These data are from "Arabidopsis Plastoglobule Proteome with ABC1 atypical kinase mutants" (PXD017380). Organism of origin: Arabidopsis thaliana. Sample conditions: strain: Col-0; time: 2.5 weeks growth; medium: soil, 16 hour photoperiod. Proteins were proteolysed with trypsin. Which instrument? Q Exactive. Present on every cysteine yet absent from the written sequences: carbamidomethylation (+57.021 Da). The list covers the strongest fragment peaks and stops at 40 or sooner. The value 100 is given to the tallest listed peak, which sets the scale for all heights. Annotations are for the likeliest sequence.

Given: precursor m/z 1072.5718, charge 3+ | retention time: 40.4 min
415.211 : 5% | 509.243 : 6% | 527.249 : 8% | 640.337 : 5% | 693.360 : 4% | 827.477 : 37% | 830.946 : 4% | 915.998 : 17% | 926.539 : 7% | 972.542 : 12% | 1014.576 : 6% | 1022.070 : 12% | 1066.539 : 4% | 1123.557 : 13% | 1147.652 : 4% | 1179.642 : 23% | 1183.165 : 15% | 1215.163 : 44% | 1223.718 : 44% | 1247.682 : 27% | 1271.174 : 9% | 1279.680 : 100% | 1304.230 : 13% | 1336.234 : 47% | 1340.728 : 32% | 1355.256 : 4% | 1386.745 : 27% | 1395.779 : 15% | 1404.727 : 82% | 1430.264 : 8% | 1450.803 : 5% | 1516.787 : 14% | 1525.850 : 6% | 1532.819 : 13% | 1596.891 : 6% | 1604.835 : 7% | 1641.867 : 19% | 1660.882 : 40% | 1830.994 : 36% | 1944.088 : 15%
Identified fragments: y6 (693.360), y9 (1066.539), y10 (1123.557), y13 (1404.727), y14 (1532.819), y16 (1660.882), y16^2 (830.946), y18 (1830.994), y18^2 (915.998), y19 (1944.088), y19^2 (972.542), y20^2 (1022.070), y23^2 (1179.642), y24^2 (1215.163), y25^2 (1279.680), y26^2 (1336.234), y27^2 (1386.745), y28^2 (1430.264), y13-CH4SO (1340.728), y16-CH4SO (1596.891), y23-CH4SO^2 (1147.652), y24-CH4SO^2 (1183.165), y25-CH4SO^2 (1247.682), y25-NH3^2 (1271.174), y26-CH4SO^2 (1304.230), b6-H2O (527.249), b7-H2O (640.337), b29-H2O^2 (1395.779)
Match: LADGSTIEADTVVIGIGAKPAIGPFETLAM[+15.9949]NK
Probability correct: 90%
PTMs: oxidation on M30; Share of listed intensity explained: 80%; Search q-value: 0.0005; Observed mass: 3214.694 Da; Residues whose order the peaks leave open: L1-G4, D10-V12, G15-I16, G17-A18, P20-I22, P24-E26, T27-K32